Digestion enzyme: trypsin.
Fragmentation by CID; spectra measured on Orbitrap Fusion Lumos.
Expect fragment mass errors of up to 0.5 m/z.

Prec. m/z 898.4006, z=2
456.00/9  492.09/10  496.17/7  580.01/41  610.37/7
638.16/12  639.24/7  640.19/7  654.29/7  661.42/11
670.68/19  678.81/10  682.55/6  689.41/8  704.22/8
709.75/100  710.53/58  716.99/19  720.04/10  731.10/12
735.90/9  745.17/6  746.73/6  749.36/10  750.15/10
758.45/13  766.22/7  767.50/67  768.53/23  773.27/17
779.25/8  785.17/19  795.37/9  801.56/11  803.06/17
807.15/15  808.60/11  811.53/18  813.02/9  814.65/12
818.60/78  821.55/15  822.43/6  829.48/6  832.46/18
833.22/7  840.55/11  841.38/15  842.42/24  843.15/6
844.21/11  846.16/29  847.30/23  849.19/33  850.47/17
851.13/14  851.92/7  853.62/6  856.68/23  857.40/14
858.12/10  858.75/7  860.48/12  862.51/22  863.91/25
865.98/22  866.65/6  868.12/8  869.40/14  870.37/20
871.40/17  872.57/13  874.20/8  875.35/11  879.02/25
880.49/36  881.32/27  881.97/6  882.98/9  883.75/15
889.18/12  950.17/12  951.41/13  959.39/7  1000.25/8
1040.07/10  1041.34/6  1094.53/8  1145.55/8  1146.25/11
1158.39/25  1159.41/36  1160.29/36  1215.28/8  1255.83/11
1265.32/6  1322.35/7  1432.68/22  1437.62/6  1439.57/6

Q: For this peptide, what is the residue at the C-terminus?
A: R, arginine.

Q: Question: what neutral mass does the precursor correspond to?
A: It is 1794.787 Da, since (m/z − 1.00728) × 2 gives that value.

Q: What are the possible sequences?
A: YVDPYPSQPM(ox)QDSPR
ID confidence: 0.98

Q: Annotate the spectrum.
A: y6 (749.36) | y10 (1158.39) | y10²⁺ (580.01) | y11²⁺ +Y (661.42) | y12²⁺ +P (709.75) | y13²⁺ +D (767.50) | b5 (638.16) | b12 (1437.62) | y7-NH3 (829.48) | a5 (610.37)

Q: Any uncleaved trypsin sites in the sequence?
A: No.

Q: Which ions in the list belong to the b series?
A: b5 and b12.

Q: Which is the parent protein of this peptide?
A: Single domain-containing protein (PIBRA_LOCUS8417, A0A9P0TL75, Pieris brassicae), residues 173 to 187; it is shared, with other genes numbering 1.

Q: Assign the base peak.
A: The peak at m/z 709.75 is y12²⁺: the last 12 residues (PYPSQPMQDSPR), charge 2+.